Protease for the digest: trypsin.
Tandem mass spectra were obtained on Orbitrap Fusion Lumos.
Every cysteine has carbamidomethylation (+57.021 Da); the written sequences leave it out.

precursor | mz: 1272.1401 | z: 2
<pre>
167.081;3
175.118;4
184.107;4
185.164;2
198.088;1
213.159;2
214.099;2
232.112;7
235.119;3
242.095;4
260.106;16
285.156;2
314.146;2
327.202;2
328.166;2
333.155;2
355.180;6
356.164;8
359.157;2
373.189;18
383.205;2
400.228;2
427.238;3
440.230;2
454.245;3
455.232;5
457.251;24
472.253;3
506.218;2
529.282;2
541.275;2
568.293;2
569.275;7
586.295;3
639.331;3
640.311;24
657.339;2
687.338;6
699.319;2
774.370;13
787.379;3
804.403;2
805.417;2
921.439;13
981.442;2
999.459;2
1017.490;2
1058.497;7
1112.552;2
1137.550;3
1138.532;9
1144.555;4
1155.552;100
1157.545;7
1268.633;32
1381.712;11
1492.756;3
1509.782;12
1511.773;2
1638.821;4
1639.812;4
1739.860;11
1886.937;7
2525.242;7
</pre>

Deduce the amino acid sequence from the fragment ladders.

With m/z 1272.1401 and charge 2+, the precursor has a neutral mass of 2542.266 Da.

Stepping through the y ions from the C-terminus, beginning from water plus a proton (19.018):
y1 175.118: +156.100 = R
y3 400.228: +225.110 = a gap that may be P + Q (this step gives no order)
y4 457.251: +57.023 = G
y6 687.338: +230.087 = a gap that may be E + T (this step gives no order)
y7 774.370: +87.032 = S
y8 921.439: +147.069 = F
y9 1058.497: +137.058 = H
y10 1155.552: +97.055 = P
y11 1268.633: +113.081 = L/I
y12 1381.712: +113.079 = L/I
y13 1509.782: +128.070 = Q
y14 1638.821: +129.039 = E
y15 1739.860: +101.039 = T
y16 1886.937: +147.077 = F
Mass difference, last y ion to MH+: 656.34 = a gap that this step does not resolve

b series, N-terminal end first, starting from the mass of a proton (1.007):
b2 260.106: +259.099 = a gap that may be C(+57.02) + V, or M + Q (this step gives no order)
b3 373.189: +113.083 = L/I
b4 472.253: +99.064 = V
b5 586.295: +114.042 = N
b6 657.339: +71.044 = A
b7 804.403: +147.064 = F

Sequence with mass gaps: {259.099}LVNAFTEQLLPHFS{230.087}G{225.110}R. Any L could be I.

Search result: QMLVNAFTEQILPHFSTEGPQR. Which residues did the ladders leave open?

The gap of 259.099 is QM, calculated 259.099.
The gap of 230.087 is TE, calculated 230.090.
The gap of 225.110 is PQ, calculated 225.111.
Peptide mass: 2542.264 Da (calculated).

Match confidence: high
Fragment assignments:
y1: 175.118
int(LV-28): 185.164
int(LV): 213.159
a2: 232.112
int(PH): 235.119
b2-18: 242.095
b2: 260.106
int(VNA): 285.156
int(LVN): 327.202
int(NAF): 333.155
b3-18: 355.180
b3-17: 356.164
int(TEQ): 359.157
b3: 373.189
y3-17: 383.205
y3: 400.228
b4-18: 454.245
b4-17: 455.232
y4: 457.251
b4: 472.253
b5-18: 568.293
b5-17: 569.275
b5: 586.295
b6-18: 639.331
b6-17: 640.311
b6: 657.339
y6: 687.338
y7: 774.370
b7-17: 787.379
b7: 804.403
y8: 921.439
y9: 1058.497
y10-18: 1137.550
y10-17: 1138.532
b10-18: 1144.555
y10: 1155.552
y11: 1268.633
y12: 1381.712
y13-17: 1492.756
y13: 1509.782
y14: 1638.821
y14 isotope: 1639.812
y15: 1739.860
y16: 1886.937